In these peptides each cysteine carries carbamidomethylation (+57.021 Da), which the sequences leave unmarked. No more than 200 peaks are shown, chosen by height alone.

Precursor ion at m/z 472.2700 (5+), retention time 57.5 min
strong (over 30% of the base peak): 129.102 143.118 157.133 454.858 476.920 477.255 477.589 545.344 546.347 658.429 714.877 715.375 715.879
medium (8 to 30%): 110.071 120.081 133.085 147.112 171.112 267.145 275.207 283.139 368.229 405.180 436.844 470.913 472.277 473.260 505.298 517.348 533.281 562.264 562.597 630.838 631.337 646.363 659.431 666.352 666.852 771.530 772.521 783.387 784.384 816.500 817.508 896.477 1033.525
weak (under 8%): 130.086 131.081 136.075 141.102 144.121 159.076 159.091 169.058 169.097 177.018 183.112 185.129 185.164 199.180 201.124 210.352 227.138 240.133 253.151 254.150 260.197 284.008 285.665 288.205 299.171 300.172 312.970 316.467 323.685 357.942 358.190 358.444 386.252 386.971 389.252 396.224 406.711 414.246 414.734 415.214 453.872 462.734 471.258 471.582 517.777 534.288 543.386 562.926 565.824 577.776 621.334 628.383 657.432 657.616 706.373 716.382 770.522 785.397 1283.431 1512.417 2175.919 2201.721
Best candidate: KLVGFISAIPANIHIYDTEKK (99%)
Modifications: none; Monoisotopic mass: 2356.3155 Da; Intensity explained: 67%; Protein match: Glycylpeptide N-tetradecanoyltransferase 1 (NMT1, P30419); Protein's organism: Homo sapiens; Observed mass: 2356.314 Da; Residues the ladder does not order: K1-F5, S7-A8, N12-I13, Y16-D17, T18-E19
Peak assignments: 110.071 imm. H, 120.081 imm. F, 129.102 y1-18, 130.086 y1-17, 131.081 int. SA-28, 136.075 imm. Y, 141.102 int. PA-28, 147.112 y1, 157.133 int. AI-28, 159.076 int. SA, 169.097 int. PA, 183.112 int. IS-18, 185.129 int. AI, 201.124 int. IS, 253.151 y4(2+), 275.207 y2, 283.139 int. PAN, 299.171 int. ANI, 396.224 int. IPAN, 476.920 y12(3+), 477.255 y12(3+) isotope, 477.589 y12(3+) 2nd isotope, 505.298 y4, 517.348 a5, 533.281 int. PANIH, 534.288 int. PANIH isotope, 545.344 b5, 546.347 b5 isotope, 630.838 y10(2+), 631.337 y10(2+) isotope, 646.363 int. PANIHI, 658.429 b6, 659.431 b6 isotope, 666.352 y11(2+), 666.852 y11(2+) isotope, 714.877 y12(2+), 715.375 y12(2+) isotope, 715.879 y12(2+) 2nd isotope, 716.382 y12(2+) 3rd isotope, 783.387 y6, 784.384 y6 isotope, 816.500 b8, 817.508 b8 isotope, 896.477 y7, 1033.525 y8

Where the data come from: Origin (species): Homo sapiens. Digestion of the proteins employed trypsin. Fragmentation mode: HCD.